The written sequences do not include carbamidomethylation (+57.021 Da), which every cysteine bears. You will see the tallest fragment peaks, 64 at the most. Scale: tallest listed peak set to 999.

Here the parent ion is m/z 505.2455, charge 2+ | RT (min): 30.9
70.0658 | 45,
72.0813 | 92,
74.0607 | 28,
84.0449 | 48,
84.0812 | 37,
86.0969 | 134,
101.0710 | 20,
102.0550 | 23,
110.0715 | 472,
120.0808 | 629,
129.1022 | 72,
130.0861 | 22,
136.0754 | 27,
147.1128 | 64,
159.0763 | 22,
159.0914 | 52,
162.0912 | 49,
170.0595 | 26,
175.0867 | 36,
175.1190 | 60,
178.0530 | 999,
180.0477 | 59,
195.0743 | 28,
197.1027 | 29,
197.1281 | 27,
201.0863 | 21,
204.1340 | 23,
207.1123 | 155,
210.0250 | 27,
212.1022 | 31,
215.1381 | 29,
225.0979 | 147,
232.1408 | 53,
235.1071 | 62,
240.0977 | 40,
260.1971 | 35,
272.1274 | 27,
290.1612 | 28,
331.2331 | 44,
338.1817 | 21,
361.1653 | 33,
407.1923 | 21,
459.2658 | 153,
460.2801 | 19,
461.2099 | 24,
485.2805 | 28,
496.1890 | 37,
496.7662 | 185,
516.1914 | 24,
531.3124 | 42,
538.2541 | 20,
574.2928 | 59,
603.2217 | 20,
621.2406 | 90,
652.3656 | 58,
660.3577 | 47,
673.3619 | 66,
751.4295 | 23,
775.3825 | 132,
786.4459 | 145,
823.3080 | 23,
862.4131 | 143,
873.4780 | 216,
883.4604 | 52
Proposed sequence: FSDEAEALK
ID confidence: 99%
Molecular formula: C44H68N10O17 | Theoretical neutral mass: 1008.4764 Da | Mass error: +0.1 ppm | Cleavages seen: 8 of 8 | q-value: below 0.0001 | Protein's organism: Amycolatopsis mediterranei | Neutral mass: 1008.476 Da | Order not shown by the fragments: none
Assignments:
84.04	Imm-E-H2O
84.08	Imm-K-NH3
86.10	Imm-L/I
102.06	Imm-E
120.08	Imm-F
129.10	y1-H2O+
130.09	y1-NH3+
147.11	y1+
207.11	a2+
235.11	b2+
260.20	y2+
331.23	y3+
460.28	y4+
531.31	y5+
660.36	y6+
775.38	y7+
862.41	y8+
Looks chimeric with: HSLVDGLNR (2+, m/z 505.77): y1+ 175.12, b2+ 225.10, b3+ 338.18, y4+ 459.27, y5+ 574.29, y6+ 673.36, y7+ 786.45, y8+ 873.48

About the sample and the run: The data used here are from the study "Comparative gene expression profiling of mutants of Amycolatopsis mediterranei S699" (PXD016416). The sample analysed here came from Amycolatopsis mediterranei S699. Experimental condition: material: cells. Peptides were generated by digestion with trypsin. What were the spectra measured on? Q Exactive.